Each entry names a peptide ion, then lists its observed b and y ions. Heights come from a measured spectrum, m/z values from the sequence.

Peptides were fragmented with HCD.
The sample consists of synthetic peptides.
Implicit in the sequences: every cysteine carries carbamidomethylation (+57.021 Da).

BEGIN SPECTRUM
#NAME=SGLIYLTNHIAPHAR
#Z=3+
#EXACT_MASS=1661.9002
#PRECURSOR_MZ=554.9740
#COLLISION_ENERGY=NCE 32
145.061 = 13 [b2]
175.119 = 23 [y1]
240.638 = 1 [y4^2]
246.156 = 3 [y2]
258.145 = 81 [b3]
276.156 = 6 [y5^2]
332.698 = 1 [y6^2]
371.229 = 7 [b4]
383.215 = 2 [y3]
401.228 = 20 [y7^2]
458.249 = 8 [y8^2]
480.268 = 40 [y4]
500.267 = 9 [b9^2]
508.773 = 17 [y9^2]
551.305 = 62 [y5]
556.809 = 8 [b10^2]
565.315 = 32 [y10^2]
592.327 = 1 [b11^2]
646.847 = 100 [y11^2]
664.389 = 33 [y6]
703.389 = 41 [y12^2]
759.931 = 5 [y13^2]
788.441 = 2 [y14^2]
801.448 = 18 [y7]
915.491 = 10 [y8]
999.526 = 1 [b9]
1016.538 = 10 [y9]
1112.610 = 1 [b10]
1129.623 = 6 [y10]
END SPECTRUM

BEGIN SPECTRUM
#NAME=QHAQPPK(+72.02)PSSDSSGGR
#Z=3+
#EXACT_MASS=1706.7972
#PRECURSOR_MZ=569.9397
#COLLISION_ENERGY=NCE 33
175.119 = 4 [y1]
337.162 = 11 [b3]
425.188 = 15 [y9^2]
463.226 = 10 [y5]
465.220 = 18 [b4]
578.253 = 6 [y6]
622.299 = 12 [y12^2]
623.297 = 7 [b11^2]
665.285 = 15 [y7]
752.317 = 21 [y8]
849.370 = 100 [y9]
859.442 = 12 [b7]
END SPECTRUM

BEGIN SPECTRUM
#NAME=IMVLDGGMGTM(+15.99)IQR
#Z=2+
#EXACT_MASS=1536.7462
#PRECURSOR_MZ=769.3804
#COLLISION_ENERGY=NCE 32
175.119 = 83 [y1]
245.132 = 100 [b2]
303.178 = 26 [y2]
344.200 = 43 [b3]
416.262 = 17 [y3]
455.218 = 13 [y8^2]
563.297 = 6 [y4]
572.311 = 15 [b5]
721.366 = 26 [y6]
852.407 = 5 [y7]
909.428 = 9 [y8]
966.450 = 24 [y9]
1081.476 = 35 [y10]
1194.561 = 13 [y11]
1293.629 = 3 [y12]
1424.669 = 3 [y13]
END SPECTRUM

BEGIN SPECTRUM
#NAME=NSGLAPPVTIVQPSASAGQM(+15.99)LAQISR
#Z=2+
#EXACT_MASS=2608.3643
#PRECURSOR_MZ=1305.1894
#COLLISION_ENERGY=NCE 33
175.119 = 47 [y1]
202.082 = 86 [b2]
259.104 = 100 [b3]
372.188 = 33 [b4]
375.235 = 24 [y3]
443.225 = 20 [b5]
503.294 = 23 [y4]
687.415 = 25 [y6]
1084.081 = 43 [y21^2]
1090.567 = 17 [y10]
1432.721 = 94 [y14]
1560.780 = 30 [y15]
1659.848 = 26 [y16]
END SPECTRUM

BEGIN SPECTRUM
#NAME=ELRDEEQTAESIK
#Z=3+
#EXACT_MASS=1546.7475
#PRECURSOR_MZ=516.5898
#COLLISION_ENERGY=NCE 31
147.113 = 100 [y1]
260.197 = 41 [y2]
274.158 = 5 [y5^2]
322.156 = 2 [b5^2]
324.682 = 2 [y6^2]
347.229 = 45 [y3]
386.677 = 9 [b6^2]
388.711 = 1 [y7^2]
399.235 = 3 [b3]
450.707 = 1 [b7^2]
476.271 = 45 [y4]
501.230 = 6 [b8^2]
514.262 = 13 [b4]
517.754 = 2 [y9^2]
547.309 = 81 [y5]
575.267 = 1 [y10^2]
643.305 = 24 [b5]
648.356 = 82 [y6]
653.318 = 13 [y11^2]
709.860 = 3 [y12^2]
772.347 = 68 [b6]
776.415 = 11 [y7]
900.406 = 13 [b7]
905.457 = 1 [y8]
1001.453 = 3 [b8]
END SPECTRUM

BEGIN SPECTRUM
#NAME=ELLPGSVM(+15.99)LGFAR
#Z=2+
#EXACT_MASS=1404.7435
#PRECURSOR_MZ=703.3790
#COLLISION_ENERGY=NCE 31
175.119 = 100 [y1]
243.134 = 86 [b2]
246.156 = 16 [y2]
393.224 = 19 [y3]
450.246 = 19 [y4]
525.774 = 99 [y10^2]
563.330 = 11 [y5]
582.316 = 3 [y11^2]
597.324 = 5 [b6]
696.393 = 5 [b7]
710.365 = 20 [y6]
809.434 = 11 [y7]
843.428 = 13 [b8]
896.466 = 4 [y8]
953.487 = 12 [y9]
1050.540 = 45 [y10]
1160.602 = 2 [b11]
1276.708 = 2 [y12]
END SPECTRUM